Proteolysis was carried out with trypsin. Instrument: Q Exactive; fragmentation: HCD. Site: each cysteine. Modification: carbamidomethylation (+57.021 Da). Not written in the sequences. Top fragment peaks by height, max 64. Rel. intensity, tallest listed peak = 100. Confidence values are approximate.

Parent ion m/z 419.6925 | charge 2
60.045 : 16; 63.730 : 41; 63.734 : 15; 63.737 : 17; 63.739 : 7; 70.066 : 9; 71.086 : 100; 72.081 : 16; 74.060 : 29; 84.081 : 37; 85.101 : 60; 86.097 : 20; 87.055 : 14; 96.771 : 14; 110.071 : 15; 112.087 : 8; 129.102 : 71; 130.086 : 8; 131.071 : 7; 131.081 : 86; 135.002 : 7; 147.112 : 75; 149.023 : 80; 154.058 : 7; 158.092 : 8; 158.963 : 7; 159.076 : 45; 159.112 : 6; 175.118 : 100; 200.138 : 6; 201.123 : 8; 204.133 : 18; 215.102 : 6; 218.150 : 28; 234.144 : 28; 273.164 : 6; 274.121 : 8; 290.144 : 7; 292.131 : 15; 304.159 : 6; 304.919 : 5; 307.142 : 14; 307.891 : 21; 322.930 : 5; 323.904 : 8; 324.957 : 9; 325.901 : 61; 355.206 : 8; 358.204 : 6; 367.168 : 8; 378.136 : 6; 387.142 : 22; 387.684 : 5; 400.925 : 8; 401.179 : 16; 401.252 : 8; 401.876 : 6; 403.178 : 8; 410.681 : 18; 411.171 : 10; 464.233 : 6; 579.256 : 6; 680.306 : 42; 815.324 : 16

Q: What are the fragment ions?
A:
131.081 a2
147.112 y1
129.102 y1-18
159.076 b2
680.306 y6
84.081 immonium K-17
74.060 immonium T
234.144 y2
60.045 a1
130.086 y1-17
367.168 y7-18(2+)
579.256 y5
464.233 y4

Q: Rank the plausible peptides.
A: SATDETSK, 0.98

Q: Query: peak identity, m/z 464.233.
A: The peak at m/z 464.233 belongs to y4, i.e. the last 4 residues (ETSK), charge 1+.

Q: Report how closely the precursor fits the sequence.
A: Calculated m/z 419.6931 implies an error of -1.4 ppm.

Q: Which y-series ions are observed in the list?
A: y1, y2, y4, y5 and y6.